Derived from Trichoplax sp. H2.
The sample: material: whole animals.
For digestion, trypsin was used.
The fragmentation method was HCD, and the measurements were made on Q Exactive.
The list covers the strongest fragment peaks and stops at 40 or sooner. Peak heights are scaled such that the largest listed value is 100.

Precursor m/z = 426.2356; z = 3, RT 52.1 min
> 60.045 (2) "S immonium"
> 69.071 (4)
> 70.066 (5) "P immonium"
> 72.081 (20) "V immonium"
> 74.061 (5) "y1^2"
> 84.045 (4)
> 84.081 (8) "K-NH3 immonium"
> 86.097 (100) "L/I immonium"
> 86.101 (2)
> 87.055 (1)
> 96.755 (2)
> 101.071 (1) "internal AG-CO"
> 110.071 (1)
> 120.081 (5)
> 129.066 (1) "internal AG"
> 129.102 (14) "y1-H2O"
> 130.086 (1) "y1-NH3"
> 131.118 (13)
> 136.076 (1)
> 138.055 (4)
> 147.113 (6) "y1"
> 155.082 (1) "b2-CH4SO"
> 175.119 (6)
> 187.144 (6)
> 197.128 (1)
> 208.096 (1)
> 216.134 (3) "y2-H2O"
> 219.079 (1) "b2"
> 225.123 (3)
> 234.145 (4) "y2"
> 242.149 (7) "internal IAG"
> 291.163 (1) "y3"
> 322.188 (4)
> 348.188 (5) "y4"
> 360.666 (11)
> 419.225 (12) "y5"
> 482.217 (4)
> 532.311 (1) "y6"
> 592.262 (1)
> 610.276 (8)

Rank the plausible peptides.
* AM[Oxidation]KPTVTIAGGSK 99%

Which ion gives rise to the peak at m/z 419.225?
That peak, m/z 419.225, is y5: the last 5 residues (AGGSK), charge 1+.

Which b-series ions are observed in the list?
b2.

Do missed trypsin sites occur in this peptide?
It has none.

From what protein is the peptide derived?
Copper acquisition factor BIM1-like domain-containing protein (TRIADDRAFT_64148, B3S475, Trichoplax adhaerens), residues 55 to 67.